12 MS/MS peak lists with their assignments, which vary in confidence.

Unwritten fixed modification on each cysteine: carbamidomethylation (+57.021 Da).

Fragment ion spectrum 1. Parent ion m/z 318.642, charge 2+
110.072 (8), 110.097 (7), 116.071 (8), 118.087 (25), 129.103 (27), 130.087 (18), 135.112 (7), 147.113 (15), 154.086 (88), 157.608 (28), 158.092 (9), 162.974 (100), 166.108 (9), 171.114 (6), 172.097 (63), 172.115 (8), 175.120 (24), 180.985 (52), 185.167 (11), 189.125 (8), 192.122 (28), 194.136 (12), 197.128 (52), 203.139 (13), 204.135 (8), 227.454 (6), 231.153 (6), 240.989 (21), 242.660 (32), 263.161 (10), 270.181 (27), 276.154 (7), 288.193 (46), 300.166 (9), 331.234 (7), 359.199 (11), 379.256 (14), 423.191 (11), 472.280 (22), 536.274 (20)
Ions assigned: none made
Best match: not identified

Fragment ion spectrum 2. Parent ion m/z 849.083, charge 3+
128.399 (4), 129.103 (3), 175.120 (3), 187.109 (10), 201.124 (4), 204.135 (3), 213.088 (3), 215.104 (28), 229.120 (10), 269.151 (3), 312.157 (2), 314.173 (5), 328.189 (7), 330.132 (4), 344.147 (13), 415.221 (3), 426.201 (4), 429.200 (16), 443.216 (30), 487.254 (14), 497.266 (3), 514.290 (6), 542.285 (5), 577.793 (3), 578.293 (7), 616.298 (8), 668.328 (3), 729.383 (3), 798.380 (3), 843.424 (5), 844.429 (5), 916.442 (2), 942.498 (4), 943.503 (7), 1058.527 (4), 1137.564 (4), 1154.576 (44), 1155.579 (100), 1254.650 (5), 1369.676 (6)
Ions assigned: none made
Best match: not identified

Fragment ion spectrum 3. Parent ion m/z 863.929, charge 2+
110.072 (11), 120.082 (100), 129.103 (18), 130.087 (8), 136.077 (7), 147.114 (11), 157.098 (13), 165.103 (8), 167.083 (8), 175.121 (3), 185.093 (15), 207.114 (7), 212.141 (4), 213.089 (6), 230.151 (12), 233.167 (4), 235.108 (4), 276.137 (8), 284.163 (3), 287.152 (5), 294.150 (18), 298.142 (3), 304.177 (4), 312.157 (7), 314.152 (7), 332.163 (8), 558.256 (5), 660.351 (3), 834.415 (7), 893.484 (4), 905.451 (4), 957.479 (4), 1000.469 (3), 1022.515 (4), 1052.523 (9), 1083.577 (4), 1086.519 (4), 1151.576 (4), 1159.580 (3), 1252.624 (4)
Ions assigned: none made
Best match: no reliable match

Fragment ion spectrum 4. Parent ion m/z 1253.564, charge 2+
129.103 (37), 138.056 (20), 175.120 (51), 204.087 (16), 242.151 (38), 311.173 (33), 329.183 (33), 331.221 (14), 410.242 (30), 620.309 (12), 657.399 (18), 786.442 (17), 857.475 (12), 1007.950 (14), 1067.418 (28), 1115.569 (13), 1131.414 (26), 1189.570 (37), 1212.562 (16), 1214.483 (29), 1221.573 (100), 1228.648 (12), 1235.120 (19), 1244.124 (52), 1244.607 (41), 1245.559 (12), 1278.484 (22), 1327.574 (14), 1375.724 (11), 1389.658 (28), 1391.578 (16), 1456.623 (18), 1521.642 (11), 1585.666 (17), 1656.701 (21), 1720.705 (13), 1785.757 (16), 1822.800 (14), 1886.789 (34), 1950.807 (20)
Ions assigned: y(1) 175.12, b(2) 242.15, b(3)-H2O 311.17, b(3) 329.18, b(4)-H2O 410.24, b(6) 657.40, b(7) 786.44, b(8) 857.48, y(9)-CH4SO 1067.42, b(10) 1115.57, y(9) 1131.41, y(10)-CH4SO 1214.48, precursor-CH4SO^2 1221.57, b(11) 1228.65, y(10) 1278.48, y(11)-CH4SO 1327.57, b(12) 1375.72, y(11) 1391.58, y(12)-CH4SO 1456.62, y(13)-CH4SO 1585.67, y(14)-CH4SO 1656.70, y(14) 1720.71, y(16)-CH4SO 1886.79, y(16) 1950.81
Best match: IQSVKTEAEELFGETM[+15.9949]EM[+15.9949]MDR
Certainty: 0.40
Other contenders: IQSVKTEAEELFGETM[+15.9949]EMM[+15.9949]DR (confidence 0.30); IQSVKTEAEELFGETMEM[+15.9949]M[+15.9949]DR (confidence 0.25)
Too few site-determining ions to place the modification firmly.
Protein: Laminin subunit beta-3 (LAMB3, Q13751); Organism: Homo sapiens

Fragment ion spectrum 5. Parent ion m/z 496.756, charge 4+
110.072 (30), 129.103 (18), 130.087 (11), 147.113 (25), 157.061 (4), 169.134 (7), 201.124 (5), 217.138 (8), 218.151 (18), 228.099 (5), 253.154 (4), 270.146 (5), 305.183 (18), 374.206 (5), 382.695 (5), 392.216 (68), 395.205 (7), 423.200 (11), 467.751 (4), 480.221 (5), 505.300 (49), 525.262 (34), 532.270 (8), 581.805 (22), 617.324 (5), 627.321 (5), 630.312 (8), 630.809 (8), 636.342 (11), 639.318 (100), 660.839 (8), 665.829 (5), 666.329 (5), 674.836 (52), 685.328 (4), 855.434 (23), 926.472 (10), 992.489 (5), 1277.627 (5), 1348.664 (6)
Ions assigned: H immonium 110.07, y(1)-H2O 129.10, y(1)-NH3 130.09, y(1) 147.11, y(2)-NH3 201.12, y(2) 218.15, y(5)^2 253.15, y(3) 305.18, y(4)-H2O 374.21, y(4) 392.22, a(4) 395.21, b(4) 423.20, b(9)^2 467.75, b(5) 480.22, y(5) 505.30, b(10)^2 525.26, b(11)^2 581.81, b(12)-H2O^2 630.31, b(12)-NH3^2 630.81, y(6) 636.34, b(12)^2 639.32, b(13)-H2O^2 665.83, b(13)-NH3^2 666.33, b(13)^2 674.84, y(18)-NH3^2 926.47, b(12) 1277.63, b(13) 1348.66
Best match: DGLHGIQRGDIDAMISSAK
Certainty: 0.99
Modified residues: none; Protein: Laminin subunit alpha-3 (LAMA3, Q16787); Organism: Homo sapiens

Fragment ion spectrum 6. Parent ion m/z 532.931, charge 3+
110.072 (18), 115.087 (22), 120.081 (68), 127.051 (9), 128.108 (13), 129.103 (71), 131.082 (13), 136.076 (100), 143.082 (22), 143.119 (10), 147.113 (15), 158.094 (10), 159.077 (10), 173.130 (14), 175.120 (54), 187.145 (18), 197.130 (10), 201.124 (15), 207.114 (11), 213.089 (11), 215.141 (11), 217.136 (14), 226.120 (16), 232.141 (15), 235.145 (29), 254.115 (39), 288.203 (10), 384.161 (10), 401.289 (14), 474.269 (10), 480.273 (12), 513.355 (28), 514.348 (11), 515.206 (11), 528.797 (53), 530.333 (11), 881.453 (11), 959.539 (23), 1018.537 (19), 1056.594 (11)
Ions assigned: y(1)-NH3 158.09, y(1) 175.12, y(8) 881.45
Best match: GDIDAMISSAKSM[+15.9949]VR
Certainty: 0.55

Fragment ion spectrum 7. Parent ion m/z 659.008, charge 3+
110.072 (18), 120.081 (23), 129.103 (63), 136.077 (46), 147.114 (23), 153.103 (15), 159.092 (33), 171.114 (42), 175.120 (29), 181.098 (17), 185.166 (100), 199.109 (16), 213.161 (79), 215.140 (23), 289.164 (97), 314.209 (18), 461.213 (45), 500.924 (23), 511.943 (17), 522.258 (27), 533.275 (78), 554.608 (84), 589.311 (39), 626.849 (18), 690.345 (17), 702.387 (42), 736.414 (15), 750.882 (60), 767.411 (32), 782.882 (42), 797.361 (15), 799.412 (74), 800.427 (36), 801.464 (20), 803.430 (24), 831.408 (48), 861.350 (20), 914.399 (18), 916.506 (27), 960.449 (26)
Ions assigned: y(1) 175.12, a(2) 185.17, b(2) 213.16, y(2) 289.16, b(3) 314.21, y(4) 461.21, y(15)^3 554.61, y(5) 589.31, y(6) 702.39, y(14)-CH4SO^2 750.88, y(14)^2 782.88, y(15)-CH4SO^2 799.41, y(7) 801.46, y(15)^2 831.41
Best match: VLTPPM[+15.9949]GTVM[+15.9949]DVLKGDNR
Certainty: 0.99
Modified residues: oxidation on M6 and oxidation on M10; Protein: Transforming growth factor-beta-induced protein ig-h3 (TGFBI, Q15582); Organism: Homo sapiens

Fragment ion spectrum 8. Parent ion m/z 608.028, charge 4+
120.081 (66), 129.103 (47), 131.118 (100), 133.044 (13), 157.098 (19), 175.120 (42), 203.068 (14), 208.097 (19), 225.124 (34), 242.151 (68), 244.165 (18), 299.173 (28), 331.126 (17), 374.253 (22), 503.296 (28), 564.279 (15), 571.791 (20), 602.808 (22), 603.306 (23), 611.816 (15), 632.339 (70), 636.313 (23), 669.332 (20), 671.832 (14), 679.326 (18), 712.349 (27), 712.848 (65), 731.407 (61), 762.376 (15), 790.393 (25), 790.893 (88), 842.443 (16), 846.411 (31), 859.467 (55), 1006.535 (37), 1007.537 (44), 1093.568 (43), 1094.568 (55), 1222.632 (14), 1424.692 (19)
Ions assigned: F immonium 120.08, y(1)-H2O 129.10, C(cam) immonium 133.04, y(2) 244.17, b(9)^2 571.79, b(10)^2 636.31, b(11)^2 671.83, y(6) 679.33
Best match: NRIENRFPDEATCM[+15.9949]GFCAPK
Certainty: 0.90
Modified residues: oxidation on M14; Protein: Tissue factor pathway inhibitor 2 (TFPI2, P48307); Organism: Homo sapiens

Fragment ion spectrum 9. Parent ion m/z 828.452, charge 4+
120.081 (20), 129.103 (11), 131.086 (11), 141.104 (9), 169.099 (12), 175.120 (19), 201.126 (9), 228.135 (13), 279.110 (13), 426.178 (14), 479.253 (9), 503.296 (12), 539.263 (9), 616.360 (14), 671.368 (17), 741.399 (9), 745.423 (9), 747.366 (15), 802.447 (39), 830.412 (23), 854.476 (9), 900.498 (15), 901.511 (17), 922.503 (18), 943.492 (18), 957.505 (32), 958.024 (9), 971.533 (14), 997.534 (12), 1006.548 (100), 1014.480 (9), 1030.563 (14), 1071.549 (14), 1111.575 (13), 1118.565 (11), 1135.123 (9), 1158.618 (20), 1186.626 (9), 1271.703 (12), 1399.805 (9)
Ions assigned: PA-CO internal 141.10, PA internal 169.10, y(1) 175.12, b(2) 228.14, y(4) 503.30, y(18)^3 671.37, y(6) 745.42, y(7) 802.45, b(7) 830.41, y(8) 901.51, y(16)^2 922.50, b(8) 943.49, y(17)^2 958.02, y(18)-H2O^2 997.53, y(18)^2 1006.55, y(9) 1030.56, b(10)-H2O 1111.58, y(21)^2 1135.12, y(10) 1158.62, b(11) 1186.63, y(11) 1271.70, y(12) 1399.81
Best match: VQLNLM[+15.9949]DLVSGIPATQSQKIQEVGEITNLR
Certainty: 0.99
Modified residues: oxidation on M6; Protein: Laminin subunit beta-3 (LAMB3, Q13751); Organism: Homo sapiens

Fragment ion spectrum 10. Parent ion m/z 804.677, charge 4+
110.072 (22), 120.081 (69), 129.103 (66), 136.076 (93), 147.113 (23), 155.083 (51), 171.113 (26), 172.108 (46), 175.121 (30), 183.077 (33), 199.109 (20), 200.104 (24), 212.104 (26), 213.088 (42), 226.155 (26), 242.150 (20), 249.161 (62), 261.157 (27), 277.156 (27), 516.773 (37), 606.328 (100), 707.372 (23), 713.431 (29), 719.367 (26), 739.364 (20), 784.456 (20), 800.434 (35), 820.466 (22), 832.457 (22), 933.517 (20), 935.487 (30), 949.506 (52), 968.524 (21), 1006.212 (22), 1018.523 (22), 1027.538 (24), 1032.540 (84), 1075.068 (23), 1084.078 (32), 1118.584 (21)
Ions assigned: F immonium 120.08, y(1)-H2O 129.10, y(1) 147.11, VA internal 171.11, a(2) 172.11, b(2)-NH3 183.08, TP internal 199.11, b(2) 200.10, PD internal 213.09, PK internal 226.16, y(2) 261.16, y(9)^2 516.77, y(5) 606.33, y(6) 707.37, y(7) 820.47, y(8) 935.49, y(30)^3 1006.21, b(22)-NH3^2 1027.54, y(9) 1032.54, b(23)-NH3^2 1084.08
Best match: QAGGGGGTGSPKLVALRLEM[+15.9949]SSLPDLTPTFNK
Certainty: 0.90
Modified residues: oxidation on M20; Protein: Laminin subunit beta-3 (LAMB3, Q13751); Organism: Homo sapiens

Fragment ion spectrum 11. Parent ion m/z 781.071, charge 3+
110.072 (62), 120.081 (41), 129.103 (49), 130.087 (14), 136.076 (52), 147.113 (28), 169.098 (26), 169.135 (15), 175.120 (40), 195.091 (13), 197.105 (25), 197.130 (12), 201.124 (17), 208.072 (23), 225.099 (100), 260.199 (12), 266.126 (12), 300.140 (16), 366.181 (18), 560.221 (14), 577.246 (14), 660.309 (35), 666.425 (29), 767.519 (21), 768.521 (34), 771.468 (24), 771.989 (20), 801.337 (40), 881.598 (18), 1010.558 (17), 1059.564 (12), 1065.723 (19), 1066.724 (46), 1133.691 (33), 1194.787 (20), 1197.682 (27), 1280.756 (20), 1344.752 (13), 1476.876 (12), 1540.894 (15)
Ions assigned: H immonium 110.07, F immonium 120.08, y(1)-H2O 129.10, y(1)-NH3 130.09, Y immonium 136.08, y(1) 147.11, PA internal 169.10, PV-CO internal 169.14, a(2) 197.11, PV internal 197.13, b(2) 225.10, y(2) 260.20, PAM internal 300.14, PAMYN internal 577.25, b(7) 801.34, y(10)-CH4SO 1133.69, y(10) 1197.68, y(11)-CH4SO 1280.76, y(11) 1344.75, y(13)-CH4SO 1476.88
Best match: SHPAMYNPVFPM[+15.9949]NNRPIVIK
Certainty: 0.90
Modified residues: oxidation on M12; Protein: Semaphorin-3A (SEMA3A, Q14563); Organism: Homo sapiens

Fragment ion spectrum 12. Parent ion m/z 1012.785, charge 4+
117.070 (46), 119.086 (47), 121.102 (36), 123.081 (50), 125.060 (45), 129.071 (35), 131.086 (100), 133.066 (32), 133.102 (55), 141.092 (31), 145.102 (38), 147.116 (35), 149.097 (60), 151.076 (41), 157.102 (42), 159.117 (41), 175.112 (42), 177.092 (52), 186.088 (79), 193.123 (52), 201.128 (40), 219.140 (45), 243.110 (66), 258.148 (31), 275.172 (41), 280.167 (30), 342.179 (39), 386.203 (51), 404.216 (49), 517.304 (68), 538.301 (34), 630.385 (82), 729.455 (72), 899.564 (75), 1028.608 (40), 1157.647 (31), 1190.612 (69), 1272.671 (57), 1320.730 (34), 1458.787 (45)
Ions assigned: y(1) 147.12, b(2) 186.09, b(3) 243.11, y(2)-NH3 258.15, y(2) 275.17, b(4) 342.18, y(3)-H2O 386.20, y(3) 404.22, y(4) 517.30, b(6)-H2O 538.30, y(5) 630.39, y(6) 729.46, y(8) 899.56, y(9) 1028.61, y(10) 1157.65, b(22)^2 1190.61, y(11) 1272.67, y(13) 1458.79
Best match: NAGVTIQDTLNTLDGLLHLM[+15.9949]DQPLSVDEEGLVLLEQK
Certainty: 0.90
Modified residues: oxidation on M20; Protein: Laminin subunit gamma-2 (LAMC2, Q13753); Organism: Homo sapiens

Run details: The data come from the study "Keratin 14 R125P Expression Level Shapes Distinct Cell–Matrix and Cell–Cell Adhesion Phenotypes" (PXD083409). Origin (species): Homo sapiens. The study asks how the expression level of the dominant keratin 14 R125P mutation, which causes epidermolysis bullosa simplex, reshapes the adhesome and matrisome. Integrin adhesion complexes were isolated from isogenic human keratinocyte lines expressing defined ratios of wild-type and mutant K14 and quantified by label-free spectral-count proteomics. Enzyme: trypsin. The instrument was Q Exactive HF.